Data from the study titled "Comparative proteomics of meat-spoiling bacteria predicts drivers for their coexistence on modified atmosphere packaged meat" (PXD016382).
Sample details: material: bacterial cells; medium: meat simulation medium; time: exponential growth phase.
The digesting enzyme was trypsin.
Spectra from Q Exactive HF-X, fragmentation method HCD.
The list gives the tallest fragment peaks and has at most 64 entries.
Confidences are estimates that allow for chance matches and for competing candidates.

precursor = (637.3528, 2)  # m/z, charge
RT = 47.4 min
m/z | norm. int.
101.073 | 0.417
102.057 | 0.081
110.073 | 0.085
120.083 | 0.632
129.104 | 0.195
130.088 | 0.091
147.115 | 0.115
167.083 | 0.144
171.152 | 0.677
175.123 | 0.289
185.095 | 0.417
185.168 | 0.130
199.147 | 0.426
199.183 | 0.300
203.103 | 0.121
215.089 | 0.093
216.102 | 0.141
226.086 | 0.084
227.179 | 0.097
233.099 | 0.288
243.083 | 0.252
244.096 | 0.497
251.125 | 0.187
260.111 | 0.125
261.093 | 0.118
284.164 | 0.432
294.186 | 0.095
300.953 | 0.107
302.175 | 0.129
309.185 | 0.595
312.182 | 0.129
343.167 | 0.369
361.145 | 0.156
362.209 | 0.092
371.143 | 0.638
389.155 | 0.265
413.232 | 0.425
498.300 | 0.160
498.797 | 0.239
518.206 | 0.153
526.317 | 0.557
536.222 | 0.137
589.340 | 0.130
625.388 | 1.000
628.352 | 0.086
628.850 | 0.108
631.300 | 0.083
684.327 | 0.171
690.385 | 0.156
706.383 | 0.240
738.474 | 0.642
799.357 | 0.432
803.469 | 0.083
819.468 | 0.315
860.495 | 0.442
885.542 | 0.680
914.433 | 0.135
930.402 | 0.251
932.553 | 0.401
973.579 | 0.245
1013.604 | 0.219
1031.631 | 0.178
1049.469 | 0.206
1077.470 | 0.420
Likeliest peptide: EMQFIVITHR [probable, 90%]
Modifications: none
Share of listed intensity explained: 42%
Taxon: Brochothrix thermosphacta
Order not shown by the fragments: E1-M2
Ions assigned: imm Q 101.073 | a(1) 102.057 | imm H 110.073 | imm F 120.083 | y(1) 175.123 | a(2) 233.099 | b(2)-H2O 243.083 | b(2) 261.093 | y(2) 312.182 | b(3)-H2O 371.143 | b(3) 389.155 | y(3) 413.232 | y(8)-H2O++ 498.300 | y(8)-NH3++ 498.797 | y(4) 526.317 | b(4) 536.222 | y(5) 625.388 | b(5)-H2O 631.300 | y(6) 738.474 | y(7) 885.542 | y(8) 1013.604
Probable second peptide in the scan: VVFMDSSTDFK [z=2] - y(1) 147.115 | b(2) 199.147 | y(2) 294.186 | y(6) 684.327 | y(7) 799.357 | y(8) 930.402 | y(9) 1077.470